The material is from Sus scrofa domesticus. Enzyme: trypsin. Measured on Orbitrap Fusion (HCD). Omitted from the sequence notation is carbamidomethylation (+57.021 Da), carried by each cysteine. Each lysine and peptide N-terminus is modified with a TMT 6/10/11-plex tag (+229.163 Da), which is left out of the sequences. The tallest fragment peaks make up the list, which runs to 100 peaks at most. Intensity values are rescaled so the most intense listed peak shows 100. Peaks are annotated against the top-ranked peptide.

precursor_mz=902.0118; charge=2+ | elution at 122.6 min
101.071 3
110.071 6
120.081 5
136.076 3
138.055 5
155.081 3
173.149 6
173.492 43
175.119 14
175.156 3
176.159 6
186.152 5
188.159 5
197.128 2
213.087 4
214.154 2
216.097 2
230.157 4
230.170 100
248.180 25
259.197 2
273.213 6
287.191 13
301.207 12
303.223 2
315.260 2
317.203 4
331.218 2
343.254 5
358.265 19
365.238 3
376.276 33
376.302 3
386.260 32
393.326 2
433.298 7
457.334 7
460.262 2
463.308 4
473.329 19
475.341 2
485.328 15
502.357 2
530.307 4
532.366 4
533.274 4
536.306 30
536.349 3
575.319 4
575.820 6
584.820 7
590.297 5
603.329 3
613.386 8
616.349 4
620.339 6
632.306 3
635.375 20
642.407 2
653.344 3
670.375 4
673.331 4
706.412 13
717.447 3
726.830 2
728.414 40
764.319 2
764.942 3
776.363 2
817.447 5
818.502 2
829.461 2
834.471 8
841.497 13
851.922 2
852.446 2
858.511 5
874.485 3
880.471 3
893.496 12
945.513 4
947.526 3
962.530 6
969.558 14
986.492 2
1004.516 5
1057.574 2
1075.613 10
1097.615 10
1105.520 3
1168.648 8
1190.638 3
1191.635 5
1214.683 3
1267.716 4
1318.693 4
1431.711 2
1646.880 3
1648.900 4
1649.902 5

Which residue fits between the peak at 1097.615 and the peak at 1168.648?
Observed 71.033, residue mass 71.037, matched to alanine (A).

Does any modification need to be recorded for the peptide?
No, there is none to report.

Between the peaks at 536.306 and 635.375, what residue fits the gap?
The gap amounts to 99.069; the matching residue is valine (V) at residue mass 99.068.

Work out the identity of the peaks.
376.276 is y1 +K | 536.306 is y2 +C | 635.375 is y3 +V | 706.412 is y4 +A | 834.471 is y5 +Q | 962.530 is y6 +Q | 1075.613 is y7 +L | 1190.638 is y8 +D | 1318.693 is y9 +Q | 287.191 is b1 +G | 386.260 is b2 +V | 485.328 is b3 +V | 613.386 is b4 +Q | 728.414 is b5 +D | 841.497 is b6 +L | 969.558 is b7 +Q | 1097.615 is b8 +Q | 1168.648 is b9 +A | 1267.716 is b10 +V | 817.447 is y5-NH3 | 259.197 is a1 | 358.265 is a2 | 457.334 is a3 | 893.496 is p-NH3^2 | 101.071 is imm Q | 230.170 is intact tag

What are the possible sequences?
- GVVQDLQQAVCK 99%

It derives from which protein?
Elongation factor 1-delta (A0A8D1TNL3), residues 458 to 469 (other genes whose proteins hold it: 3).

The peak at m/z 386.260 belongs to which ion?
The peak at m/z 386.260 is the ion b2, which here means the first 2 residues (GV), charge 1+.

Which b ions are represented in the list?
b1, b2, b3, b4, b5, b6, b7, b8, b9 and b10.